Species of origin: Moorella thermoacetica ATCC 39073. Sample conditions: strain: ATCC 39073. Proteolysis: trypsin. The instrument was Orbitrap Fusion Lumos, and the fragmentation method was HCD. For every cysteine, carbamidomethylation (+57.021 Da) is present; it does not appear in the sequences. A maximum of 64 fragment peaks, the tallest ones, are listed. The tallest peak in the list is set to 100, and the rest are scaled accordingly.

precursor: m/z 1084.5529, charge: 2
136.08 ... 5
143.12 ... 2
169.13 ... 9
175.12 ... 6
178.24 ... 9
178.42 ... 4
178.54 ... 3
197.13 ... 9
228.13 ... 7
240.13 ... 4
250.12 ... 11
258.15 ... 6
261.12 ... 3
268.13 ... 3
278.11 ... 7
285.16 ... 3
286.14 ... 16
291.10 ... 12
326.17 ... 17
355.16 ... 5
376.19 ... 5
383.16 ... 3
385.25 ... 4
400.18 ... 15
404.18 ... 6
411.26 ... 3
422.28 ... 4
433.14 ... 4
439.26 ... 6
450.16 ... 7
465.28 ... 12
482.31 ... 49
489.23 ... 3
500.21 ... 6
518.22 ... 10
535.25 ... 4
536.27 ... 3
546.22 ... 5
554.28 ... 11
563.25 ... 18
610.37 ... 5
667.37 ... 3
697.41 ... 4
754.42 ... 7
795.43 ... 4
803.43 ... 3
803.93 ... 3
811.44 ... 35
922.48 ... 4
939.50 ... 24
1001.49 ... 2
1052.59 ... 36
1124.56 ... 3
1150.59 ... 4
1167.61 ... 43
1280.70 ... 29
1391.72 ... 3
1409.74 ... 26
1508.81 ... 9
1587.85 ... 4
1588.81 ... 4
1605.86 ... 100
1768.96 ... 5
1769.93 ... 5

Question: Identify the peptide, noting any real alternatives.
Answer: DGINYPVEIDLQGGSQPPLR
Assignment confidence: 99%
Other possibilities: none in contention

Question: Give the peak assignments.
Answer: 136.08 immonium Y; 169.13 internal PV-CO; 175.12 y1; 197.13 internal PV; 228.13 internal IN; 250.12 internal NY-CO; 258.15 a3; 261.12 internal YP; 268.13 b3-H2O; 278.11 internal NY; 285.16 internal GIN; 286.14 b3; 326.17 internal PVE; 383.16 b4-NH3; 385.25 y3; 400.18 b4; 439.26 internal PVEI; 465.28 y4-NH3; 482.31 y4; 489.23 internal YPVE; 535.25 a5; 546.22 b5-NH3; 554.28 internal PVEID; 563.25 b5; 610.37 y5; 667.37 internal PVEIDL; 697.41 y6; 754.42 y7; 803.43 y15++; 803.93 y15++ 13C; 811.44 y8; 922.48 y9-NH3; 939.50 y9; 1001.49 b9; 1052.59 y10; 1150.59 y11-NH3; 1167.61 y11; 1280.70 y12; 1391.72 y13-H2O; 1409.74 y13; 1508.81 y14; 1587.85 y15-H2O; 1605.86 y15

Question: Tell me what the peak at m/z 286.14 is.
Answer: The identity of the m/z 286.14 peak is b3: the first 3 residues (DGI), charge 1+.

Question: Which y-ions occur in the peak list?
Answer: y1, y3, y4, y5, y6, y7, y8, y9, y10, y11, y12, y13, y14 and y15.

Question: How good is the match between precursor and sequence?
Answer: Theory gives m/z 1084.5527; the error is then +0.1 ppm.

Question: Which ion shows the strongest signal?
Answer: m/z 1605.86, ion y15, the last 15 residues (PVEIDLQGGSQPPLR), charge 1+.